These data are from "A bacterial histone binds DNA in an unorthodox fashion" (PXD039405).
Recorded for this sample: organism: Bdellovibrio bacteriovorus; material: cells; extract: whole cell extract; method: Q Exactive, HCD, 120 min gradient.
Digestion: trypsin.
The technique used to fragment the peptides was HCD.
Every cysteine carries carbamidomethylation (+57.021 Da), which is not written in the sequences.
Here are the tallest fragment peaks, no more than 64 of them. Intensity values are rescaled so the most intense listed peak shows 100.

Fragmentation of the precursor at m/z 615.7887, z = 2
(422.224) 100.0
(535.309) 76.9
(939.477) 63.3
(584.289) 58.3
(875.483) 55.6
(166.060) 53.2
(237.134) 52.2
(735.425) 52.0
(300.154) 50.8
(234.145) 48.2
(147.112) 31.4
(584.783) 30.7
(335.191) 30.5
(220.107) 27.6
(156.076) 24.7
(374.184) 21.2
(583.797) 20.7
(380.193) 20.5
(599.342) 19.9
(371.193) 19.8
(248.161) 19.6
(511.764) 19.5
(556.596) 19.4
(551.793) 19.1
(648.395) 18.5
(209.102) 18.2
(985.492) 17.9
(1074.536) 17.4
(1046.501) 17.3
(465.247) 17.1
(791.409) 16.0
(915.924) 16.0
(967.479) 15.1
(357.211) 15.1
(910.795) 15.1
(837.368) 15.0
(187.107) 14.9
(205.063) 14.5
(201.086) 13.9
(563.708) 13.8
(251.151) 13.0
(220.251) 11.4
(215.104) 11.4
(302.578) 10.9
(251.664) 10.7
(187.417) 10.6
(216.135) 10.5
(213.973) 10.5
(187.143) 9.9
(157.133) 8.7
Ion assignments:
  147.112 y1 +K
  234.145 y2 +S
  335.191 y3 +T
  422.224 y4 +S
  535.309 y5 +I
  648.395 y6 +I
  735.425 y7 +S
  939.477 y9 +GM[+15.9949]
  216.135 y2-H2O
  875.483 y9-CH4SO
Likeliest peptide: SGM[+15.9949]GM[+15.9949]SIISTSK [0.99]
Error: -0.3 ppm; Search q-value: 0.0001; Measured neutral mass: 1229.563 Da; Residues whose order the peaks leave open: S1-M3, G4-M5